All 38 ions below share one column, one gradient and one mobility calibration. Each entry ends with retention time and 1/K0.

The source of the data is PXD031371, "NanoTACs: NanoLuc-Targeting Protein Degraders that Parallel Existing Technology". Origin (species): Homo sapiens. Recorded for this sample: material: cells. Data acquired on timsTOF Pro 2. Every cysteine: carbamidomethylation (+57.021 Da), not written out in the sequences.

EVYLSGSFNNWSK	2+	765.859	80.7	0.993
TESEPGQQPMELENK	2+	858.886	48.8	1.029
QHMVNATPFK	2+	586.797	41.9	0.884
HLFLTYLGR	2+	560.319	75.7	0.878
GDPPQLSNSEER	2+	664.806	38.7	0.896
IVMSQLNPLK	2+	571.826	75.8	0.864
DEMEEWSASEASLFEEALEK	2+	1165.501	111.7	1.203
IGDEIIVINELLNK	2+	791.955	105.8	1.019
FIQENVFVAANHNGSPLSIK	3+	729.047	86.2	1.001
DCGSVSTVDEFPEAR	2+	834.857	67.4	0.998
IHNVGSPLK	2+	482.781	34.3	0.804
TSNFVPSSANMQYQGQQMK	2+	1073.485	67.1	1.158
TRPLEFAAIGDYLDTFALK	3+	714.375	109.3	0.864
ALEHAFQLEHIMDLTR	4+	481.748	90.9	0.815
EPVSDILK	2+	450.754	66.7	0.789
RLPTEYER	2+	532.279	35.4	0.839
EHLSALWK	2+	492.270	52.2	0.809
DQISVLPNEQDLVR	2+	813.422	87.3	1.036
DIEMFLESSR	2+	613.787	88.6	0.890
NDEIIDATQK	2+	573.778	43.9	0.862
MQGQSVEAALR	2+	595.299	49.1	0.893
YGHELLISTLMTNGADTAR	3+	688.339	88.8	0.909
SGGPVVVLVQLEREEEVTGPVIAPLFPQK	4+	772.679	111.9	1.028
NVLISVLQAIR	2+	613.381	105.2	0.941
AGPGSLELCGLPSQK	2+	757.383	71.7	1.001
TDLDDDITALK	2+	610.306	73.8	0.885
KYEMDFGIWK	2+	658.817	83.9	0.936
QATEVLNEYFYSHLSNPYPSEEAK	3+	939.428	92.6	1.059
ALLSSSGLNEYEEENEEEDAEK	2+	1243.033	76.9	1.224
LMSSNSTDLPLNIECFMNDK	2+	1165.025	104.2	1.219
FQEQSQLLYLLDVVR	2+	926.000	109.6	1.100
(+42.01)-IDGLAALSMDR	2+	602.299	37.2	0.908
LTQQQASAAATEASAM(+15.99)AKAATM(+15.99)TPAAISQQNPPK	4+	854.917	66.1	0.974
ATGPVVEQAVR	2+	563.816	42.9	0.861
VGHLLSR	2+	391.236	14.6	0.743
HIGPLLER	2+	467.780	43.5	0.815
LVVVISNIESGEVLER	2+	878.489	94.0	1.076
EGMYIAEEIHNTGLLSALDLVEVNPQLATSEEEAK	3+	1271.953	112.0	1.134